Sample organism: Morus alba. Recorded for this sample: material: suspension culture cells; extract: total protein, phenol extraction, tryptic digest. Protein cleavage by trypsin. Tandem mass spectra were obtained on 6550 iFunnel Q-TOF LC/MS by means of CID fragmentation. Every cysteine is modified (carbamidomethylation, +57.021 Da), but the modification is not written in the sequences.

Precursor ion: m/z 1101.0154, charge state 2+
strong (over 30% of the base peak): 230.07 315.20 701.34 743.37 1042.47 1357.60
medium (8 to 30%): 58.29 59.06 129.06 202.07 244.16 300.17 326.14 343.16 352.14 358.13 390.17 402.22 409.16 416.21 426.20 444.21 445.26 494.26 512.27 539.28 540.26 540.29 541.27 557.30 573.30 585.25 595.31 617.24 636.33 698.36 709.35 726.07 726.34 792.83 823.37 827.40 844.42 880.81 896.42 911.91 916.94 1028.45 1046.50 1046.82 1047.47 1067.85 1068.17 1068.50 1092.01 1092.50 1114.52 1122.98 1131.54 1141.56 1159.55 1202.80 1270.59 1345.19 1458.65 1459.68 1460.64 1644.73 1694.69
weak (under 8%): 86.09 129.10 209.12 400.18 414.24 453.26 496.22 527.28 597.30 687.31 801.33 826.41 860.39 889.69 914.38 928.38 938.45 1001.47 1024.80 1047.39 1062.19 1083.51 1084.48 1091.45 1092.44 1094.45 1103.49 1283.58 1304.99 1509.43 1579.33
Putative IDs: {"DNLTLWTSDIPEDGAEEAPK": 0.99}
Modified residues: none | Mass error: -0.4 ppm | Explained intensity: 47% | From protein: 14-3-3-like protein B (L484_005788, W9S924) | Location: 270-289 | Residues whose order the peaks leave open: D1-N2, D9-I10, P11-D13, G14-E17, P19-K20
Peak labels: immonium L/I (86.09), int(GA) (129.06), y1-H2O+ (129.10), b2+ (230.07), y2+ (244.16), y3+ (315.20), b3-NH3+ (326.14), b3+ (343.16), b4-H2O+ (426.20), b4+ (444.21), b5-H2O+ (539.28), b5-NH3+ (540.26), b5+ (557.30), y7+ (701.34), b6-NH3+ (726.34), b6+ (743.37), b7-H2O+ (826.41), b7-NH3+ (827.40), b7+ (844.42), y9-NH3+ (928.38), y10+ (1042.47), precursor-H2O++ (1092.01), precursor-NH3++ (1092.50), b10-H2O+ (1141.56), b10+ (1159.55), y12+ (1270.59), y13+ (1357.60), y14+ (1458.65), y15+ (1644.73)